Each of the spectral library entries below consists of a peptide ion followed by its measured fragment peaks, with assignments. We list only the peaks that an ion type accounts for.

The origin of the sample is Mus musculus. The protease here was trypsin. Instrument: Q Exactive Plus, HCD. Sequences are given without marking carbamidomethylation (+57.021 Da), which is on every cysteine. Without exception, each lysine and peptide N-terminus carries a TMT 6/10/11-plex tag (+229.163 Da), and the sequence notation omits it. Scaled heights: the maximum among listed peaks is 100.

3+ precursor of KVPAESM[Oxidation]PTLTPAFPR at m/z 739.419
718.421:100.0 "precursor-CH4SO 3+ iso1",
718.086:68.8 "precursor-CH4SO 3+",
535.833:67.1 "b6 2+",
230.169:60.4 "whole tag",
999.559:54.4 "y9",
492.316:50.4 "b5 2+",
587.328:41.2 "y5",
343.751:30.3 "b2 2+",
255.144:25.0 "y2-NH3",
587.426:24.1 "b1",
427.796:19.7 "b4 2+",
686.494:19.2 "b2",
688.375:19.0 "y6",
294.217:18.5 "b1 2+",
609.349:17.4 "b7 2+",
526.827:14.6 "b6-H2O 2+",
801.458:13.2 "y7",
272.171:13.0 "y2",
175.118:13.0 "y1",
902.506:11.6 "y8",
120.081:11.0 "imm F",
1466.754:10.8 "y14-CH4SO",
1169.628:8.2 "y11-CH4SO",
983.626:7.7 "b5",
500.283:6.7 "y9 2+",
658.498:6.3 "a2",
402.213:6.2 "y3-NH3",
708.400:6.2 "b9 2+",
270.144:5.9 "internal TPA",
1070.657:5.5 "b6",
1082.600:5.3 "y10-CH4SO",
1153.699:5.2 "b7-CH4SO",
600.343:5.0 "b7-H2O 2+"
Estimated confidence: 99%

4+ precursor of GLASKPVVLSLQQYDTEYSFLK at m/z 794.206
376.275:100.0 "y1",
136.075:72.3 "imm Y",
489.359:64.1 "y2",
605.898:53.7 "b8 2+",
230.170:50.7 "whole tag",
705.956:50.0 "b10 2+",
662.440:43.5 "b9 2+",
723.458:38.9 "y4",
120.081:34.3 "imm F",
636.426:33.0 "y3",
826.526:33.0 "b12 2+",
556.364:32.0 "b7 2+",
458.304:31.4 "b5 2+",
696.951:28.5 "b10-H2O 2+",
890.555:20.5 "b13 2+",
886.521:19.7 "y5",
762.498:19.3 "b11 2+",
753.492:17.5 "b11-H2O 2+",
101.071:12.6 "imm Q",
231.097:10.8 "internal TE",
471.310:8.8 "b3",
1030.101:8.7 "b15 2+ iso1",
242.149:8.3 "internal LQ",
257.124:7.7 "internal QQ",
217.081:6.8 "internal DT",
197.128:6.4 "internal PV",
173.128:6.3 "internal LS-CO",
1029.600:6.3 "b15 2+",
199.071:6.1 "internal DT-H2O",
251.102:5.9 "internal YS",
972.589:5.7 "b14 2+ iso1",
705.452:5.6 "y4-H2O",
915.600:5.5 "b5",
201.123:5.5 "internal LS",
102.055:5.1 "imm E",
558.344:4.9 "b4",
279.097:4.8 "internal YD",
400.275:4.8 "b2",
213.086:4.7 "internal TE-H2O",
972.084:4.3 "b14 2+",
203.102:4.3 "internal TE-CO",
407.155:4.2 "internal QYD",
1231.636:4.2 "y8",
169.133:4.1 "internal PV-CO",
287.191:3.5 "b1",
223.107:3.4 "internal YS-CO",
1116.613:3.3 "y7",
1210.790:3.1 "b8",
183.112:3.1 "internal LS-H2O"
Estimated confidence: 99%

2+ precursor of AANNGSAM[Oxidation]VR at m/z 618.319
586.320:100.0 "precursor-CH4SO 2+",
230.169:18.2 "whole tag",
175.118:16.2 "y1",
301.206:8.9 "b1",
273.211:6.8 "a1",
815.415:6.1 "b7",
744.380:5.9 "b6",
372.243:5.5 "b2",
898.454:4.8 "b8-CH4SO",
274.187:4.2 "y2",
257.160:4.2 "y2-NH3",
800.396:2.6 "y8-CH4SO",
871.430:2.6 "y9-CH4SO",
726.368:2.2 "b6-H2O",
1061.520:2.0 "b9",
798.393:1.8 "b7-NH3",
486.285:1.4 "b3"
Estimated confidence: 99%

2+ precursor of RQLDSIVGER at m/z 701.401
692.889:100.0 "precursor-NH3 2+",
175.118:72.2 "y1",
660.365:56.4 "y6",
742.438:48.6 "b4",
230.169:37.0 "whole tag",
725.411:17.6 "b4-NH3",
158.092:15.5 "y1-NH3",
386.270:14.0 "b1",
692.396:14.0 "precursor-H2O 2+",
415.239:13.3 "b5 2+",
1016.534:12.6 "y9",
344.155:11.4 "y3-NH3",
1227.679:10.6 "b9",
443.223:9.5 "y4-NH3",
112.087:8.2 "imm R-NH3",
812.441:6.9 "b5-NH3",
614.343:6.8 "b9 2+",
1199.689:6.7 "a9",
361.182:6.2 "y3",
925.526:6.1 "b6-NH3",
471.781:5.9 "b6 2+",
521.316:5.7 "b7 2+",
942.547:5.3 "b6",
187.071:4.7 "internal GE",
829.469:4.7 "b5",
497.302:4.5 "b2-NH3",
460.250:4.1 "y4",
914.556:4.1 "a6",
201.123:3.9 "internal SI",
811.457:3.9 "b5-H2O",
888.475:3.9 "y8",
998.516:3.8 "y9-H2O",
627.411:3.8 "b3",
1098.641:3.6 "b8",
599.417:3.5 "a3",
1024.589:2.6 "b7-NH3",
642.355:1.8 "y6-H2O",
406.235:1.8 "b5-H2O 2+",
157.108:1.8 "y1-H2O",
573.332:1.8 "y5",
775.389:1.6 "y7",
462.775:1.6 "b6-H2O 2+",
157.097:1.6 "internal VG",
514.328:1.6 "b2",
304.160:1.5 "y2"
Estimated confidence: 99%

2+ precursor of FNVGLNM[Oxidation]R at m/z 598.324
566.324:100.0 "precursor-CH4SO 2+",
230.169:40.3 "whole tag",
175.118:15.1 "y1",
647.368:13.7 "b4",
491.279:10.6 "b2",
120.080:7.9 "imm F",
760.450:7.1 "b5",
562.351:6.8 "a3",
158.092:6.6 "y1-NH3",
349.242:6.5 "a1",
590.346:6.5 "b3",
755.411:6.2 "y7-CH4SO",
377.237:5.8 "b1",
542.301:5.0 "y5-CH4SO",
874.493:4.1 "b6",
732.458:2.5 "a5",
112.087:2.5 "imm R-NH3",
846.497:2.2 "a6",
157.108:1.9 "y1-H2O",
463.284:1.9 "a2",
258.155:1.9 "y2-CH4SO",
957.526:1.6 "b7-CH4SO",
641.371:1.5 "y6-CH4SO"
Estimated confidence: 99%